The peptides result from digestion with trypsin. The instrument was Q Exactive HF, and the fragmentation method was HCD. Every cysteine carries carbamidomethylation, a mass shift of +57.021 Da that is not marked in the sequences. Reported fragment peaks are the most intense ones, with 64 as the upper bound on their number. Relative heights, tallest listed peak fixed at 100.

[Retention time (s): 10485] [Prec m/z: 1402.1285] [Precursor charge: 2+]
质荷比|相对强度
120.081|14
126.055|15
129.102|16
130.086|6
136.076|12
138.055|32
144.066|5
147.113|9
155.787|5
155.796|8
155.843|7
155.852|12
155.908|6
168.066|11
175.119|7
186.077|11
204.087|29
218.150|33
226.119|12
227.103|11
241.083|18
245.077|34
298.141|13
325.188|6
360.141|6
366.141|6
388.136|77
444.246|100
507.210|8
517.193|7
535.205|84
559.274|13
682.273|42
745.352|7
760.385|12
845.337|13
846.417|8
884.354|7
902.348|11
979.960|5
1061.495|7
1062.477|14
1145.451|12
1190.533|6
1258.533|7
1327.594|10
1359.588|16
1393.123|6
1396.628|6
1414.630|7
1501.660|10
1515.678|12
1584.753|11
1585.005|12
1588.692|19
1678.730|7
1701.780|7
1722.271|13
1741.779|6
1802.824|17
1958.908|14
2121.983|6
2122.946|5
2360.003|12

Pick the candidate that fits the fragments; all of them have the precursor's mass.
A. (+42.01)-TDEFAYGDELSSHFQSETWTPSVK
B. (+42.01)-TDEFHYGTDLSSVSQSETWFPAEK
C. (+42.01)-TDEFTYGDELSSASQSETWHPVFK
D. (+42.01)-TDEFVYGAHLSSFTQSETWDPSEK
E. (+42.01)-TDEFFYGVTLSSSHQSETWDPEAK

Candidate E.

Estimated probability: 99%
Interpreted peaks: y1 147.11 | y2 218.15 | y4 444.25 | y5 559.27 | y6 745.35 | y9 1062.48 | y10 1190.53 | y11 1327.59 | y12 1414.63 | y13 1501.66 | y14 1588.69 | y15 1701.78 | y16 1802.82 | y18 1958.91 | y18 2+ 979.96 | y19 2121.98 | y19 2+ 1061.50 | b1 144.07 | b3 388.14 | b4 535.21 | b5 682.27 | b6 845.34 | b15 1741.78 | b20 2360.00 | y1-H2O 129.10 | y1-NH3 130.09 | y12-H2O 1396.63 | b2-H2O 241.08 | b4-H2O 517.19 | b7-H2O 884.35 | a3 360.14 | a4 507.21 | p-H2O 2+ 1393.12 | int(PE) 227.10 | int(DE) 245.08 | int(PEA) 298.14 | imm. F 120.08 | imm. Y 136.08